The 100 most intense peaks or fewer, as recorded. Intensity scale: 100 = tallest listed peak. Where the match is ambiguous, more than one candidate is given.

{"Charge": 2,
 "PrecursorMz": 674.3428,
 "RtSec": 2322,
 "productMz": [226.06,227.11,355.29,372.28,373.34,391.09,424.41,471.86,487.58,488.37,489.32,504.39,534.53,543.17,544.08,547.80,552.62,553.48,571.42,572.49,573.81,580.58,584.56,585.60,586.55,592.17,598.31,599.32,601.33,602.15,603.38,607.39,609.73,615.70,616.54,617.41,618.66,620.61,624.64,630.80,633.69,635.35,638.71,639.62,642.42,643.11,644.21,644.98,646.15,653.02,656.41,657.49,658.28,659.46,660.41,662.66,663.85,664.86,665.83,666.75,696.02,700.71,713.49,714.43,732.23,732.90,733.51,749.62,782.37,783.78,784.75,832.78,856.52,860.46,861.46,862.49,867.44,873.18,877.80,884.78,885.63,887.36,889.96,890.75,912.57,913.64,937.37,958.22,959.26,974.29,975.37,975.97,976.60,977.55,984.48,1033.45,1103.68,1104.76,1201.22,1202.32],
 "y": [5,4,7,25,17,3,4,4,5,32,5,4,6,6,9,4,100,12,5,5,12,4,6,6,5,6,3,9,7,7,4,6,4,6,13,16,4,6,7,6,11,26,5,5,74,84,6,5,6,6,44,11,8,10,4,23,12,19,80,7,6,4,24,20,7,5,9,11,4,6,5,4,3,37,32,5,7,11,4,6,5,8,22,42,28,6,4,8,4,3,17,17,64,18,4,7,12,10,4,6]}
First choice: M[Oxidation]PKDFPPFPQK
Confidence in the match: very high
Could also be: nothing close
Chemical formula: C64H94N14O16S | Calculated mass: 1346.6693 Da | Precursor mass error: +1.3 ppm | Share of listed intensity explained: 36% | Bond coverage: 6 of 10 | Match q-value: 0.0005 | Stretches of unproven order: M1-P2, P7-F8, P9-K11
Marked peaks:
  552.62 y9 2+
  665.83 precursor-H2O 2+
  976.60 b8
  860.46 y7
  488.37 b4
  635.35 b5
  372.28 y3
  713.49 y6
  977.55 b8 isotope
  975.37 y8
  617.41 b5-H2O
  616.54 y5
  1103.68 y9
  599.32 y5-NH3
  489.32 b4 isotope

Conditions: The peptides result from digestion with trypsin. MS instrument: LTQ Orbitrap | fragmentation: CID. Fragments were measured at unit resolution, so match them within 0.5 m/z.